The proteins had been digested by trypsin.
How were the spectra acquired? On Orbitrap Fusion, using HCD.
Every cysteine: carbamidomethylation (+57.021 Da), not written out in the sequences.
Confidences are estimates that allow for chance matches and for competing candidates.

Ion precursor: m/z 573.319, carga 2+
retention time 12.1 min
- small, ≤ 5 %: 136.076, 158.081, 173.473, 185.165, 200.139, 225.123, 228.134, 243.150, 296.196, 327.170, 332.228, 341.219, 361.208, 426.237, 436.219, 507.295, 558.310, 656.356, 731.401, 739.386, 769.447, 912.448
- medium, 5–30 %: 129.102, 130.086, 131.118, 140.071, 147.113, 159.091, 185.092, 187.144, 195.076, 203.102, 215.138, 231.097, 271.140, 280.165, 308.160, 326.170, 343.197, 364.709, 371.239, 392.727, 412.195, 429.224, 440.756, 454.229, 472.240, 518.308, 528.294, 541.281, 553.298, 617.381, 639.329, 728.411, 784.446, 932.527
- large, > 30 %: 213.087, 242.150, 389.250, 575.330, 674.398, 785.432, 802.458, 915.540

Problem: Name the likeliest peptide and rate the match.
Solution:
* ETLQVWK(+114.04)K (firm, 99%)

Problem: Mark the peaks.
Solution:
129.102: y1-H2O
130.086: y1-NH3
147.113: y1
159.091: imm. W
187.144: int TL-CO
200.139: int QV-CO
203.102: a2
213.087: b2-H2O
215.138: int TL
228.134: int QV
231.097: b2
242.150: int LQ
326.170: b3-H2O
341.219: int LQV
343.197: int TLQ
371.239: y2-H2O
389.250: y2
429.224: int WK(+114.04)
454.229: b4-H2O
472.240: b4
528.294: int VWK(+114.04)
553.298: b5-H2O
575.330: y3
656.356: int QVWK(+114.04)
674.398: y4
785.432: y5-NH3
802.458: y5
915.540: y6

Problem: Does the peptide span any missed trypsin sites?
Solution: The peptide contains none.